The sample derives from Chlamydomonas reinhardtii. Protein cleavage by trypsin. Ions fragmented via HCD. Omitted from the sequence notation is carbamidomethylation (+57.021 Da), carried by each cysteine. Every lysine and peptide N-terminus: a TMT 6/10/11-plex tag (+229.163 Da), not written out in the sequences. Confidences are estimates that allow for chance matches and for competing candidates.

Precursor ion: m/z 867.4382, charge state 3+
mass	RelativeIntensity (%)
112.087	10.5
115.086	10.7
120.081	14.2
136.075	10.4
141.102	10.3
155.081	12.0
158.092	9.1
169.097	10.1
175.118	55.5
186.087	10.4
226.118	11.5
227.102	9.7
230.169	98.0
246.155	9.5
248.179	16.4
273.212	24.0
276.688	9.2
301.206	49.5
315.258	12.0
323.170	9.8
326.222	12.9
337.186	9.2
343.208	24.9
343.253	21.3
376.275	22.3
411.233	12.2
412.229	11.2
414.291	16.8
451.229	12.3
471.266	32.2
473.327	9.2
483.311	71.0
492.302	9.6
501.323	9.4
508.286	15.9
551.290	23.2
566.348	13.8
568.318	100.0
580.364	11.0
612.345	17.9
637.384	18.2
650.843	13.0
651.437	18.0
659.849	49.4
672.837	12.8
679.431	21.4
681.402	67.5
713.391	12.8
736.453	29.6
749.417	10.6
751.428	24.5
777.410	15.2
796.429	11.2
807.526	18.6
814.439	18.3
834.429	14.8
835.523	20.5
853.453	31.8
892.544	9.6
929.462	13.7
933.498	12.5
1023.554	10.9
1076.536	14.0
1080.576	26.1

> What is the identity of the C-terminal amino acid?
Arginine, written R.

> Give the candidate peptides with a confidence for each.
LAS[+79.9663]PVGVGAEDSQGGLGDLPPGAAR
Chance of being right: 99%

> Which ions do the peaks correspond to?
y1 at 175.118 | y2 at 246.155 | y5 at 471.266 | y6 at 568.318 | y7 at 681.402 | y8 at 796.429 | y9 at 853.453 | y11 at 1023.554 | y12 at 1080.576 | b1 at 343.253 | b2 at 414.291 | b5 at 777.410 | b6 at 834.429 | b7 at 933.498 | y1-NH3 at 158.092 | y6-NH3 at 551.290 | b3-H3PO4 at 483.311 | b4-H3PO4 at 580.364 | b5-H3PO4 at 679.431 | b6-H3PO4 at 736.453 | b7-H3PO4 at 835.523 | b8-H3PO4 at 892.544 | a1 at 315.258 | a5 at 749.417 | int(PG) at 155.081 | int(QG) at 186.087 | int(PGA) at 226.118 | int(PPGA) at 323.170 | immonium R-NH3 at 112.087 | whole tag at 230.169

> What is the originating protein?
Uncharacterized protein (CHLRE_01g018750v5, A0A2K3E5X0), residues 1072 to 1096.

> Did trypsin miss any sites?
The peptide contains none.

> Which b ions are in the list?
b1, b2, b5, b6 and b7.

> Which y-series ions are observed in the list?
y1, y2, y5, y6, y7, y8, y9, y11 and y12.